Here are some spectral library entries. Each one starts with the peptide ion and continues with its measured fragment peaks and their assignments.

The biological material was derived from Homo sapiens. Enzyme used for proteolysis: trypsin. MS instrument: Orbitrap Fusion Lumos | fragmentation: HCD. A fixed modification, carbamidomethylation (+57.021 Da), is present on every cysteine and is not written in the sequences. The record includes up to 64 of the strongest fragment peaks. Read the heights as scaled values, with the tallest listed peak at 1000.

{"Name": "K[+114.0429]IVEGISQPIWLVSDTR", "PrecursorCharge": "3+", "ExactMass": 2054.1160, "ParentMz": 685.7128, "mzs": [159.091,170.902,175.523,178.206,178.226,182.311,183.149,202.750,211.144,216.099,238.597,276.167,325.548,338.415,361.033,430.091,455.296,478.227,485.277,543.809,577.294,641.363,690.377,728.368,754.444,876.458,969.542,989.554,1086.594,1179.663], "intensities": [160,53,58,251,361,49,232,62,78,70,70,370,54,65,64,67,94,180,96,116,388,199,417,84,244,1000,346,140,651,139], "annotation": ["imm W","","","","","","internal-PI-CO","","internal-PI","internal-SQ","","y2","","","","","b3","y4","b8 2+","y9 2+","y5","b5","y6","","b6","y7","b8","y8","y9","b10"]}
Estimated confidence: near certain

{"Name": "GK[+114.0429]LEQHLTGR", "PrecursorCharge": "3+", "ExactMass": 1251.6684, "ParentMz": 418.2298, "mzs": [113.999,120.080,127.559,128.747,129.102,136.074,140.203,141.102,145.790,147.112,175.119,178.207,178.226,232.661,309.691,318.371,333.187,347.188,347.231,380.213,412.211,446.271,477.262,560.976,583.334,840.436], "intensities": [128,157,169,129,720,177,201,491,188,211,416,886,1000,198,168,199,316,282,222,240,217,416,538,195,384,228], "annotation": ["","","","","","","","","","","y1","","","","","","y3","","","","y7-NH3 2+","y4","y8 2+","","y5","y7"]}
Estimated confidence: near certain